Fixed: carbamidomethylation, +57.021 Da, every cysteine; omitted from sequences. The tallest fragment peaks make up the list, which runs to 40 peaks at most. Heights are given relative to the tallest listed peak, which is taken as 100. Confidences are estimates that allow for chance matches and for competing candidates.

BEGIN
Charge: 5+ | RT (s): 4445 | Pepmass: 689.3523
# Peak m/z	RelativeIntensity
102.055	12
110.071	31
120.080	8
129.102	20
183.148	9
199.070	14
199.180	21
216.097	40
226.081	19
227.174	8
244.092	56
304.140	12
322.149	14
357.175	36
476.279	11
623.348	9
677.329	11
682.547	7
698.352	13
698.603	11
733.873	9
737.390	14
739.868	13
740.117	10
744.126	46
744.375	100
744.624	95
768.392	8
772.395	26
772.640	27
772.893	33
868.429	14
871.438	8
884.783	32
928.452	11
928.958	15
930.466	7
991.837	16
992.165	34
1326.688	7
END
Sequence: NELLPSHPLELSEKNFQLNQDKMNFSTLR (0.90)
Molecular formula: C151H240N42O48S
Precursor mass error: -2.9 ppm
Matched intensity: 47%
Backbone bonds with an ion: 13 of 28
Precursor neutral mass: 3441.725 Da
Residues the ladder does not order: N1-E2, P5-S6, P8-K14, F16-Q17, N19-K22, S26-R29
Peak labels: [(244.092, "b2"), (216.097, "a2"), (357.175, "b3"), (992.165, "y25+++ isotope"), (884.783, "y22+++"), (110.071, "immonium H"), (226.081, "b2-H2O"), (991.837, "y25+++"), (928.958, "y15++ isotope"), (868.429, "y7"), (737.390, "y6"), (322.149, "PSH internal"), (102.055, "immonium E"), (304.140, "PSH-H2O internal"), (677.329, "y11++"), (476.279, "y4"), (928.452, "y15++"), (733.873, "y12++"), (623.348, "y5"), (871.438, "y14++"), (120.080, "immonium F"), (930.466, "y23+++")]

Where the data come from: This one is from Homo sapiens. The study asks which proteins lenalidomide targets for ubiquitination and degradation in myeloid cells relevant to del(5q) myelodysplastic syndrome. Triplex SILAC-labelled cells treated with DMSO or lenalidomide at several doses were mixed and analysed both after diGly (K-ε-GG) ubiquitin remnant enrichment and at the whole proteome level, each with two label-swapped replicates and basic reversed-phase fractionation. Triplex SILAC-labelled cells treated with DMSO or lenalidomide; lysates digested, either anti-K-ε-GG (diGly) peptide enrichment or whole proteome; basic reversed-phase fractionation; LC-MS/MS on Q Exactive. Recorded for this sample: extract: whole proteome; method: triplex SILAC (light/medium/heavy), basic reversed-phase fractionation, Q Exactive; silac mix: light lenalidomide 1 uM, medium lenalidomide 10 uM, heavy DMSO; fraction: 19. The protein sample was treated with trypsin for digestion. Fragmentation | HCD.